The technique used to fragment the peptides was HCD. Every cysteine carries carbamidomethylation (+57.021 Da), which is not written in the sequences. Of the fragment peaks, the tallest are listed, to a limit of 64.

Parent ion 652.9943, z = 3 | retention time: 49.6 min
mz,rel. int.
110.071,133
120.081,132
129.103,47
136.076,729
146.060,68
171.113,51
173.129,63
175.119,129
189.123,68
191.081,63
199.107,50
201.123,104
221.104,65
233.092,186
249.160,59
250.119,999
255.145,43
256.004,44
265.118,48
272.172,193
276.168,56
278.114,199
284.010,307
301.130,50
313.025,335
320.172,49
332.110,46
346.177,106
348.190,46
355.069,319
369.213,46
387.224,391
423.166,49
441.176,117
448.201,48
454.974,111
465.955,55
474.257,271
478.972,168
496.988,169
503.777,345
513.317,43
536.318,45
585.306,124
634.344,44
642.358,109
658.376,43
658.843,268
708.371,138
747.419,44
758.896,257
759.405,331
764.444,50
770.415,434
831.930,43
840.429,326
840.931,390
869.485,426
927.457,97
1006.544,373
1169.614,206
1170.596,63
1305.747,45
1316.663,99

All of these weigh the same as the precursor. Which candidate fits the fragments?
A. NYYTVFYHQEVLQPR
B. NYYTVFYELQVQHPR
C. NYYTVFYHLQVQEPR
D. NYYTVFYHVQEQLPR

Answer: D, NYYTVFYHVQEQLPR.

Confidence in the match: 0.99
Assignments: imm(H) 110.071, imm(F) 120.081, imm(Y) 136.076, TV-CO internal 173.129, y1 175.119, TV internal 201.123, a2 250.119, y2-NH3 255.145, YT internal 265.118, y2 272.172, b2 278.114, YH internal 301.130, TVF internal 348.190, b3-H2O 423.166, b3 441.176, FYH internal 448.201, y8++ 503.777, y4 513.317, y9++ 585.306, y5 642.358, y10++ 658.843, y11++ 708.371, y12++ 758.896, y12++ iso1 759.405, y6 770.415, y13-NH3++ 831.930, y13++ 840.429, y13++ iso1 840.931, y7 869.485, y8 1006.544, y9 1169.614, y10 1316.663